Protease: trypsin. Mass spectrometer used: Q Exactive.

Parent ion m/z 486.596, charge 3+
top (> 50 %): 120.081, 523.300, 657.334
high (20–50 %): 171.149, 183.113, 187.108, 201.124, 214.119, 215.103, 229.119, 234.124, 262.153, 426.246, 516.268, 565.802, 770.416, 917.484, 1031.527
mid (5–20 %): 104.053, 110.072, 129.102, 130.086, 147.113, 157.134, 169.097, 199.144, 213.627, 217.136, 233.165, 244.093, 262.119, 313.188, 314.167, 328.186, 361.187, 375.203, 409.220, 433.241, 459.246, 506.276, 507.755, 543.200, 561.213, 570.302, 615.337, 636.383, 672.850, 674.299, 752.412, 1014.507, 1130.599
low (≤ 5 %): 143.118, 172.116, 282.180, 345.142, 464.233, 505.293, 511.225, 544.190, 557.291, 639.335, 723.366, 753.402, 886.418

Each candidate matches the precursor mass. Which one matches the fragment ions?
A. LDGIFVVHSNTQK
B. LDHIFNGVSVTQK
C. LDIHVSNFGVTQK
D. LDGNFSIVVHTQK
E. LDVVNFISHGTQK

Result: E, LDVVNFISHGTQK. Compare the matched b and y ions: 4 for A, 4 for B, 4 for C, 4 for D and 15 for E.

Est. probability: 99%
Ion assignments:
imm(F): 120.081
y6: 657.334
b2: 229.119
a2: 201.124
int(VV-28): 171.149
y9: 1031.527
y7: 770.416
int(DV): 215.103
int(DV-28): 187.108
y8: 917.484
y9^2: 516.268
int(VN): 214.119
y10^2: 565.802
int(NF-28): 234.124
y4: 433.241
y5: 570.302
int(VV): 199.144
int(NF): 262.119
y1: 147.113
y1-18: 129.102
int(VNF): 361.187
int(VVN): 313.188
y8^2: 459.246
y12^2: 672.850
b3: 328.186
y1-17: 130.086
y9-17: 1014.507
imm(H): 110.072
y11^2: 615.337
y9-17^2: 507.755
y10: 1130.599
int(NFI): 375.203
y7-18: 752.412
int(DVV): 314.167
y10-17^2: 557.291
Further peaks fit a co-eluting peptide: NETSELFIPPGPR (3+), giving b2 244.093, b3 345.142, y4 426.246, y5 523.300, b5 561.213, y6 636.383, b6 674.299